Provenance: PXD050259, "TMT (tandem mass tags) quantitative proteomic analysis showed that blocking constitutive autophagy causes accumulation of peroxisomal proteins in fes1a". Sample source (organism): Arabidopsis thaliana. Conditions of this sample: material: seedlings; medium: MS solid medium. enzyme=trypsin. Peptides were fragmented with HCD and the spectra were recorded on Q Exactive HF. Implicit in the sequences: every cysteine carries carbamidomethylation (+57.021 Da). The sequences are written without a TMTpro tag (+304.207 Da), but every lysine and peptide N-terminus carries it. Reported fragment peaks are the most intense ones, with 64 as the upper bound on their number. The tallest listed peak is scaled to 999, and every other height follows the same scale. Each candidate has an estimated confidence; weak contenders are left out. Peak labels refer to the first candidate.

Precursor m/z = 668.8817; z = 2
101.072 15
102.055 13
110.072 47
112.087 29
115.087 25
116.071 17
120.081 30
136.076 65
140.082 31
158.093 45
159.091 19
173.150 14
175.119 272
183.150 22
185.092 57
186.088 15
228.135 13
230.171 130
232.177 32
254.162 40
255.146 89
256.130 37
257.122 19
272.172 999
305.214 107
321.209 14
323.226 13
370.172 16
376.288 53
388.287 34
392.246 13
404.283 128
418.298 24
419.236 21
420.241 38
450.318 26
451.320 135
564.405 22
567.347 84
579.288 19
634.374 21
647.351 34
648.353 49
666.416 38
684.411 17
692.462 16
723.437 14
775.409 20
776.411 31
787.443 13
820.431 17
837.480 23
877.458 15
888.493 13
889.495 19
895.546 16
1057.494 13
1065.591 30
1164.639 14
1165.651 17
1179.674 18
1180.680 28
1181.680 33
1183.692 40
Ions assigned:
* 112.087 = immonium R-NH3
* 136.076 = immonium Y
* 158.093 = y_1-NH3+
* 175.119 = y_1+
* 228.135 = int. NL
* 254.162 = y_2-H2O+
* 255.146 = y_2-NH3+
* 272.172 = y_2+
* 305.214 = tag ion
* 370.172 = y_3-NH3+
* 376.288 = a_1+
* 404.283 = b_1+
* 567.347 = b_2+
* 666.416 = b_3+
* 723.437 = b_4+
* 837.480 = b_5+
* 1065.591 = b_7+
Sequence: VYVGNLDPR (secure, 99%)
Modifications: only the fixed ones
Molecular formula: C54[13C]7H98N14[15N]2O17
Bonds covered: 7 of 8